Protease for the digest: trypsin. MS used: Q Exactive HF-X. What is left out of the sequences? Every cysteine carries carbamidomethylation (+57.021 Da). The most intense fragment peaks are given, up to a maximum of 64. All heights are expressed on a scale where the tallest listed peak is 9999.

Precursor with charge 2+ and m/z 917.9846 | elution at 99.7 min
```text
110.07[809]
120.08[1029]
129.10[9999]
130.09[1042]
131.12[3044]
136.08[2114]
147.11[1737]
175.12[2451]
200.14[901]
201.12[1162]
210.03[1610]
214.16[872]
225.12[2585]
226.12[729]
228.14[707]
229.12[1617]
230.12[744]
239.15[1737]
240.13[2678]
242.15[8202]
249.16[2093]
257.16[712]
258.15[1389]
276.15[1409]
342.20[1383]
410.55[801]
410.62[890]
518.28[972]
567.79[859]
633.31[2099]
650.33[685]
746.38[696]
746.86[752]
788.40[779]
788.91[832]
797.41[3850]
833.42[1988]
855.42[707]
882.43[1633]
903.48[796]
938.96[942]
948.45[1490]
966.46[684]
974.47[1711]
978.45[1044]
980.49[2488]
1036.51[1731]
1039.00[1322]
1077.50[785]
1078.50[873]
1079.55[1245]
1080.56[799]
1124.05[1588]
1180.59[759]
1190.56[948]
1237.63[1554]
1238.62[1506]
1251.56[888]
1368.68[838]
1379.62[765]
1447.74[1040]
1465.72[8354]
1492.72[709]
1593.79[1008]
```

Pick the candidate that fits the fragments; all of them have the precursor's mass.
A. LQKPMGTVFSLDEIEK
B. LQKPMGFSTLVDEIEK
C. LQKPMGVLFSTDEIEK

LQKPMGTVFSLDEIEK, choice A. Matching b and y ions: 13 for A, 10 for B and 10 for C.

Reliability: 0.99
Peaks accounted for: 147.11 [y1], 276.15 [y2], 518.28 [y4], 633.31 [y5], 833.42 [y7], 980.49 [y8], 1079.55 [y9], 1237.63 [y11], 1368.68 [y12], 1465.72 [y13], 1593.79 [y14], 797.41 [y14++], 242.15 [b2], 129.10 [y1-H2O], 130.09 [y1-NH3], 258.15 [y2-H2O], 788.40 [y14-H2O++], 788.91 [y14-NH3++], 225.12 [b2-NH3], 650.33 [b12-H2O++], 214.16 [a2], 201.12 [int. TV], 229.12 [int. LD], 257.16 [int. QK], 120.08 [immonium F]